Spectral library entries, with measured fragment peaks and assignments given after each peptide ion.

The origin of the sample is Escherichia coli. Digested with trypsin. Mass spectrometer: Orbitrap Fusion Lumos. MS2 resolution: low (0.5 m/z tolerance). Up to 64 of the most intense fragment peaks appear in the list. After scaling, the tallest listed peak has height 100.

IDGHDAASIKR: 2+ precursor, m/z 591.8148
110.0 / 44 (imm. H)
129.1 / 49
130.1 / 11
136.1 / 9
147.1 / 14
155.1 / 9
158.0 / 9
167.2 / 15
175.1 / 57 (y1)
178.1 / 9
195.1 / 16
201.0 / 10 (a2)
213.1 / 9
215.1 / 10
216.2 / 9
221.1 / 15
225.0 / 12
240.2 / 11
242.2 / 9
249.0 / 17
250.1 / 15
252.1 / 15
253.1 / 11
255.1 / 10
267.1 / 10
276.1 / 11
286.1 / 14 (b3)
289.1 / 9
292.1 / 14
294.1 / 9
303.3 / 20 (y2)
310.1 / 21
329.1 / 9
366.0 / 8
377.2 / 14
395.2 / 16 (a4)
400.3 / 8
425.3 / 16
449.4 / 24 (y8++)
460.5 / 10
469.3 / 9
476.4 / 8
478.0 / 17 (y9++)
485.3 / 9 (y4-H2O)
496.1 / 14
497.3 / 8
501.2 / 13
503.2 / 21 (y4)
504.2 / 9 (y4 M+1)
515.1 / 9
527.2 / 21
528.2 / 82
535.7 / 9
549.2 / 10
574.3 / 24 (y5)
575.5 / 10
582.8 / 9 (prec-H2O++)
645.4 / 50 (y6)
646.3 / 8 (y6 M+1)
760.4 / 100 (y7)
853.4 / 12
1017.1 / 9
1069.5 / 13 (y10)
1181.5 / 99
Reliability: secure

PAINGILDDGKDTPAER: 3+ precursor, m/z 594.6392
157.1 / 10 (y1-H2O)
158.1 / 5
169.1 / 52 (b2)
170.0 / 5
171.1 / 5
172.1 / 12
175.1 / 27 (y1)
183.2 / 8
185.1 / 6
186.1 / 5
197.1 / 24
199.1 / 5
203.1 / 6
209.1 / 5
213.1 / 6
216.2 / 5
219.1 / 6
223.2 / 5
226.1 / 12
231.1 / 7
240.1 / 8
244.1 / 7
247.2 / 6
254.1 / 6 (a3)
255.1 / 8
272.2 / 100
273.2 / 12
276.2 / 7
282.2 / 11 (b3)
284.1 / 5
285.1 / 17
286.1 / 5
301.2 / 5
341.2 / 7
344.2 / 18
353.2 / 7
356.1 / 7
381.2 / 5
455.2 / 7
472.2 / 17 (y4)
473.1 / 5 (y4 M+1)
475.2 / 7
480.2 / 5
529.2 / 10
531.3 / 5
571.2 / 9
573.3 / 24 (y5)
574.2 / 11 (y5 M+1)
577.2 / 7
688.3 / 14 (y6)
689.3 / 8 (y6 M+1)
746.3 / 10
873.4 / 12 (y8)
874.4 / 5 (y8 M+1)
917.4 / 7
929.4 / 5
988.4 / 8 (y9)
992.5 / 10
1103.4 / 8 (y10)
1104.4 / 6 (y10 M+1)
1139.6 / 8
1216.5 / 10 (y11)
1588.2 / 7
1689.6 / 6
Reliability: secure